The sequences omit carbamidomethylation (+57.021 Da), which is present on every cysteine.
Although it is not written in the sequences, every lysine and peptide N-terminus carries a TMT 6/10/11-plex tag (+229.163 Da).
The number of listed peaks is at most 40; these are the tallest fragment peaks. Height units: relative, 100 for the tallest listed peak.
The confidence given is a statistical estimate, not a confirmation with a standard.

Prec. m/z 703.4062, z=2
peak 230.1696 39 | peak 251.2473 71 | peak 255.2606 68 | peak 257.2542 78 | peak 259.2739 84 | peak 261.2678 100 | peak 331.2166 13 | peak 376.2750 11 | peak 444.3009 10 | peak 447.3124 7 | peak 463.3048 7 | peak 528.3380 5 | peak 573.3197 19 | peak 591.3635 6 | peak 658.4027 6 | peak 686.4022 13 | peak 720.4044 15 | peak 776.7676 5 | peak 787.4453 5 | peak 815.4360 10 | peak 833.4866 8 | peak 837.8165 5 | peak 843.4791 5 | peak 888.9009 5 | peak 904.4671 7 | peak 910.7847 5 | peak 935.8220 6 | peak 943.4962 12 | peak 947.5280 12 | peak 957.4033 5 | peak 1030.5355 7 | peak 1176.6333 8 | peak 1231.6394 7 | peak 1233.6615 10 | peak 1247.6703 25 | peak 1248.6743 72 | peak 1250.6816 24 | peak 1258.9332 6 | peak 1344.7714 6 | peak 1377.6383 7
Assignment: TQNLEQSK - 0.99
Mods: only the fixed ones | Formula: C54[13C]8H106N14[15N]2O20 | Precursor error: +0.0 ppm | Intensity explained: 23% | Backbone bonds with an ion: 7 of 7 | From protein: Spectrin beta (MGAL_10B018928, A0A8B6F9T9) | Neutral mass: 1404.798 Da | Stretches of unproven order: none
Interpreted peaks: 376.2750 = y1; 463.3048 = y2; 591.3635 = y3; 720.4044 = y4; 833.4866 = y5; 947.5280 = y6; 331.2166 = b1; 573.3197 = b3; 686.4022 = b4; 815.4360 = b5; 943.4962 = b6; 1030.5355 = b7; 658.4027 = a4; 787.4453 = a5; 230.1696 = intact tag

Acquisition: Biological source: Mytilus galloprovincialis. The sample: run type: fraction series; material: gills; mixed conditions: control, solvent control (acetone) and TDCPP 10 µg/L at 7 and 28 days; extract: high pH reversed-phase peptide fraction; fraction: fraction 4. The protease used was trypsin. MS/MS acquired on LTQ Orbitrap Elite.